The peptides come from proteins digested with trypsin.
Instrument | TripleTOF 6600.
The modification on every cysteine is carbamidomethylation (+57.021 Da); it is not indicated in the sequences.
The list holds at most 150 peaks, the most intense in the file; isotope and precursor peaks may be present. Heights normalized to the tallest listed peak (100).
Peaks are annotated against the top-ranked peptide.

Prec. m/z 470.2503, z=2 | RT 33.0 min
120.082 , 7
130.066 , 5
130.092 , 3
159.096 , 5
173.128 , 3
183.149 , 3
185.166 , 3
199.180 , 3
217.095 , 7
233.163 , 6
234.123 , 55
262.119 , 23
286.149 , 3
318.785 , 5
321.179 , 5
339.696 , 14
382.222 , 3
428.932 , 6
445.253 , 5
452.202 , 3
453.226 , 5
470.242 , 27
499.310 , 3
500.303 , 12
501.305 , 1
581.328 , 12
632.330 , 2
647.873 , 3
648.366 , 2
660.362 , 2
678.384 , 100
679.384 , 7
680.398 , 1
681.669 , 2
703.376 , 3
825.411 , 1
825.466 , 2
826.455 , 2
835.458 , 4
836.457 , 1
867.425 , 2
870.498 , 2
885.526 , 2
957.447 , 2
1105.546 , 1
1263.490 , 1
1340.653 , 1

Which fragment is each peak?
y3 (321.18); y5 (581.33); y6 (678.38); y6^2 (339.70); b2 (262.12); a2 (234.12); immonium F (120.08); y6+i (679.38)

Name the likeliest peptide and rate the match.
NFPLFSSK
Certainty: highly likely, 95%
Other contenders: none in contention

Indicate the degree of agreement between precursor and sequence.
Referenced to the computed m/z of 470.2504, the error is -0.1 ppm.

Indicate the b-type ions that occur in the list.
b2.

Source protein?
Oligopeptide transporter like (CEY00_Acc20331, A0A2R6Q996), residues 313 to 320.

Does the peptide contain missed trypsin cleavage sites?
No site was missed.